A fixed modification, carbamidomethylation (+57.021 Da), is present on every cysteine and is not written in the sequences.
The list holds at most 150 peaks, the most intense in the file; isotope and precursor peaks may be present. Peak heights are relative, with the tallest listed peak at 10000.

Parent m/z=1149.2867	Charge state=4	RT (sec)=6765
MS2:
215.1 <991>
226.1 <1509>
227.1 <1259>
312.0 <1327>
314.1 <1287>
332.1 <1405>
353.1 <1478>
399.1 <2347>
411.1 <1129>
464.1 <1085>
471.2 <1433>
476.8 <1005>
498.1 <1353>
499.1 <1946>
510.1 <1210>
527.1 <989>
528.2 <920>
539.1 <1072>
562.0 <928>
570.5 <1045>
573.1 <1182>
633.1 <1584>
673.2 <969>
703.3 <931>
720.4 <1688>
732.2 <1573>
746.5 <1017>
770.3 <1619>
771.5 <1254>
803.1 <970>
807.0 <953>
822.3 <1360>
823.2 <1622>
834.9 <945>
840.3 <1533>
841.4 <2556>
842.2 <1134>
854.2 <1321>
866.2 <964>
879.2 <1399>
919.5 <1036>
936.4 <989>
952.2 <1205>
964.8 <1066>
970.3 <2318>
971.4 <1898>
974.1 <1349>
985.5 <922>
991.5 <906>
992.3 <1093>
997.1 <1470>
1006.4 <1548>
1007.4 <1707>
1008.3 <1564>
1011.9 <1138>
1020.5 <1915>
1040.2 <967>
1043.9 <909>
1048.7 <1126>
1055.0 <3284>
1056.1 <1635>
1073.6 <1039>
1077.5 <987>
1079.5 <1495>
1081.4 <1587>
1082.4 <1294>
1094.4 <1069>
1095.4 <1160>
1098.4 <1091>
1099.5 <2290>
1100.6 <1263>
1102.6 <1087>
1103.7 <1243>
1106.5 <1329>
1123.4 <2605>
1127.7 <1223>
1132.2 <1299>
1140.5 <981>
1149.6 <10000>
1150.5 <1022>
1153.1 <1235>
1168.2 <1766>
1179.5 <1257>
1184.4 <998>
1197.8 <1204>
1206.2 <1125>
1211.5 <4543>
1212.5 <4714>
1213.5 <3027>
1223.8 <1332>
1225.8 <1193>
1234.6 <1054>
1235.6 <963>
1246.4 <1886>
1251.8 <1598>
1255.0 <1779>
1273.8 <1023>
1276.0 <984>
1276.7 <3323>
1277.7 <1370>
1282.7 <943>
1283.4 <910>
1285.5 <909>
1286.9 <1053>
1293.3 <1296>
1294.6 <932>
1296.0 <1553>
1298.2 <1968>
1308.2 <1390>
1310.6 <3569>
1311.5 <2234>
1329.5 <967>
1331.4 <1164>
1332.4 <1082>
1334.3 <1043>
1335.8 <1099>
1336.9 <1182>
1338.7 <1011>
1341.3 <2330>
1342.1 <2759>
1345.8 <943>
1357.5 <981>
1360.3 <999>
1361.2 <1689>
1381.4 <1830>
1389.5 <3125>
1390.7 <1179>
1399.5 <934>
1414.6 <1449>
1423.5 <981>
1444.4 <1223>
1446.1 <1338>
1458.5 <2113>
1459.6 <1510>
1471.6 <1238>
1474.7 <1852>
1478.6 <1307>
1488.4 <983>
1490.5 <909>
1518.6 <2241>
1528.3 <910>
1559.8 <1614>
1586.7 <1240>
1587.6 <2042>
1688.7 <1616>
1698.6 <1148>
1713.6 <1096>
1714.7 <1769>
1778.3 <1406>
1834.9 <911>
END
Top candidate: ANQDSGPGLSLEEFIAFEHPEEVDYMTEFVIQ[Deamidated]EALEEHDK
Assignment confidence: 55%
Lower-ranked matches: ANQDSGPGLSLEEFIAFEHPEEVDYMTEFVIQEALEEHDK isolated at M+1, probability 20%
Fragment assignments (first sequence): 314.1 (b3); 399.1 (y3); 411.1 (b4-H2O); 498.1 (b5-H2O); 510.1 (y4-H2O); 573.1 (b6); 770.3 (y6); 822.3 (b9-H2O); 823.2 (b9-NH3 or y7-H2O); 840.3 (b9); 841.4 (y7); 842.2 (y7+i); 970.3 (y8); 1099.5 (y9); 1100.6 (y9+i); 1212.5 (y10); 1213.5 (y10+i); 1276.7 (y21²⁺); 1341.3 (y34³⁺); 1389.5 (y36³⁺); 1458.5 (y12); 1459.6 (y12+i); 1518.6 (y25²⁺); 1587.6 (y13); 1688.7 (y14); 1713.6 (y28²⁺)

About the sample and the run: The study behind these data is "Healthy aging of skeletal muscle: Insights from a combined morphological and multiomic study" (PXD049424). The sample analysed here came from Homo sapiens. Cryosections lysed in SDS buffer with sonication, reduced (TCEP), alkylated (IAA), S-Trap trypsin digestion; nano-LC C18 120 min gradient, DIA acquisition on Orbitrap with iRT standards; MaxQuant library-based LFQ. Recorded for this sample: material: skeletal muscle biopsy; clinical group: healthy (no neuromuscular disorder); extract: whole tissue protein lysate, tryptic digest. Peptides were produced with trypsin as the protease. For these measurements the instrument was Orbitrap Fusion Lumos and fragmentation was done by HCD. Fragment tolerance: 0.5 m/z.